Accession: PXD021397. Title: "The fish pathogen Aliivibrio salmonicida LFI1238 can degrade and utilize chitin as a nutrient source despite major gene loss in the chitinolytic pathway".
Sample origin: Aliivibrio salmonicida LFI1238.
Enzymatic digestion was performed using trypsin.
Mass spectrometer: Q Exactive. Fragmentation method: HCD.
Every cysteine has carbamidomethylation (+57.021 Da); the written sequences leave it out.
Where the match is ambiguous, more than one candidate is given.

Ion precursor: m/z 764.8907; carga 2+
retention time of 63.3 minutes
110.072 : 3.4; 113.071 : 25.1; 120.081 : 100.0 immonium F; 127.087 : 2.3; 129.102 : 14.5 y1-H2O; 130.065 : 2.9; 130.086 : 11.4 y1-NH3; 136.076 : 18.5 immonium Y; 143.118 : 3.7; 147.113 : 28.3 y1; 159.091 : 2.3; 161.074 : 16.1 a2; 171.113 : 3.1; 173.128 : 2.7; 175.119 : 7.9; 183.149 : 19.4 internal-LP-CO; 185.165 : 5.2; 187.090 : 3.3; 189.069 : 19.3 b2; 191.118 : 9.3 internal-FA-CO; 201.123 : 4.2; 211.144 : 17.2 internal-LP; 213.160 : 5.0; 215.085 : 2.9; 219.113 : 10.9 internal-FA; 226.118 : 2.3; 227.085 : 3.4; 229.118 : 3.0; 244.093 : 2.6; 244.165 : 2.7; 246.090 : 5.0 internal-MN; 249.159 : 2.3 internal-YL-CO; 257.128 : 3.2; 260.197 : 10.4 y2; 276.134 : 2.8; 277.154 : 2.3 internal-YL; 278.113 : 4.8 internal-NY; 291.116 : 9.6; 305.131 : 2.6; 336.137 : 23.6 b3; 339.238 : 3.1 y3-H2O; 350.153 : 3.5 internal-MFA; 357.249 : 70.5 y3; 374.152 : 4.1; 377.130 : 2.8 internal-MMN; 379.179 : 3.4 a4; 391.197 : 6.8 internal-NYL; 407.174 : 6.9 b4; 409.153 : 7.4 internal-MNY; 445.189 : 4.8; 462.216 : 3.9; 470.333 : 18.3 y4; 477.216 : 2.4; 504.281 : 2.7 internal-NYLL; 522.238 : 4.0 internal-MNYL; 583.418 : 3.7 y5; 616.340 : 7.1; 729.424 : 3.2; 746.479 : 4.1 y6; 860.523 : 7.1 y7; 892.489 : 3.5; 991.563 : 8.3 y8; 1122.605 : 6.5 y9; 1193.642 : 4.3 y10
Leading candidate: GMFAMMNYLLPLK, 0.99
Formula: C71H113N15O16S3
Calculated mass: 1527.7652 Da
Mass error: +1.1 ppm
Share of listed intensity explained: 78%
Cleavages seen: 11 of 12
From protein: Phosphoenolpyruvate carboxykinase (ATP) (pckA, B6EGP7)
Residues: 214-226
Organism: Aliivibrio salmonicida
Observed mass: 1527.767 Da